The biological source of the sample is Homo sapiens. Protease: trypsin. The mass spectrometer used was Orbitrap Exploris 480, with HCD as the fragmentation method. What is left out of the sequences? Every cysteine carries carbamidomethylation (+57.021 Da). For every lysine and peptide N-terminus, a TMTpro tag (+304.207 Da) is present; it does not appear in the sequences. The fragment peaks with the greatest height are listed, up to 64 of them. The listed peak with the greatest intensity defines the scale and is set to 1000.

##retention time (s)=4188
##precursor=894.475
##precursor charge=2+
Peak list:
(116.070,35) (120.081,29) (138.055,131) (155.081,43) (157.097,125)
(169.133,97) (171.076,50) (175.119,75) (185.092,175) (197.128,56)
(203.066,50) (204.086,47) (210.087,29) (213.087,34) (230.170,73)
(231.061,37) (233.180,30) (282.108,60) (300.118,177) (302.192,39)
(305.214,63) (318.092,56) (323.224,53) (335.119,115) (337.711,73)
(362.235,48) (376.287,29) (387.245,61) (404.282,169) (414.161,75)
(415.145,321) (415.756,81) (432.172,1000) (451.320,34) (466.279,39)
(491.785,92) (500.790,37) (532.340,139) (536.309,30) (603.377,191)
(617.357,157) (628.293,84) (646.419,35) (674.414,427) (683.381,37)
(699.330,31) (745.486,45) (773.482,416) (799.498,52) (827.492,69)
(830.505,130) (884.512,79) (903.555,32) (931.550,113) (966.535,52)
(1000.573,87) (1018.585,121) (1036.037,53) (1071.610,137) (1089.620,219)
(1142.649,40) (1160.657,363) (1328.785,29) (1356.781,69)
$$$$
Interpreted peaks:
| m/z | ion |
|---|---|
| 335.119 | y3 |
| 432.172 | y4 |
| 628.293 | y6 |
| 699.330 | y7 |
| 404.282 | b1 |
| 532.340 | b2 |
| 603.377 | b3 |
| 674.414 | b4 |
| 773.482 | b5 |
| 830.505 | b6 |
| 931.550 | b7 |
| 1018.585 | b8 |
| 1089.620 | b9 |
| 1160.657 | b10 |
| 1356.781 | b12 |
| 231.061 | y2-NH3 |
| 318.092 | y3-NH3 |
| 414.161 | y4-H2O |
| 415.145 | y4-NH3 |
| 1000.573 | b8-H2O |
| 1071.610 | b9-H2O |
| 1142.649 | b10-H2O |
| 376.287 | a1 |
| 646.419 | a4 |
| 745.486 | a5 |
| 903.555 | a7 |
| 1328.785 | a12 |
| 157.097 | int VG |
| 169.133 | int PV-CO |
| 185.092 | int PS |
| 197.128 | int PV |
| 203.066 | int SD |
| 282.108 | int PSD-H2O |
| 300.118 | int PSD |
| 305.214 | whole tag |
Possible identities: {"VQAAVGTSAAPVPSDN": "99%"}
Modified residues: only the fixed ones | Elemental formula: C70[13C]7H127N19[15N]2O27 | Monoisotopic mass: 1786.9386 Da | Intensity explained: 76% | Cleavages seen: 12 of 15 | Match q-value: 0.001 | From protein: Apolipoprotein E (APOE, P02649) | Organism: Homo sapiens | Observed mass: 1786.935 Da | Specificity: one end was not made by the enzyme | Residues the ladder does not order: P11-V12, S14-N16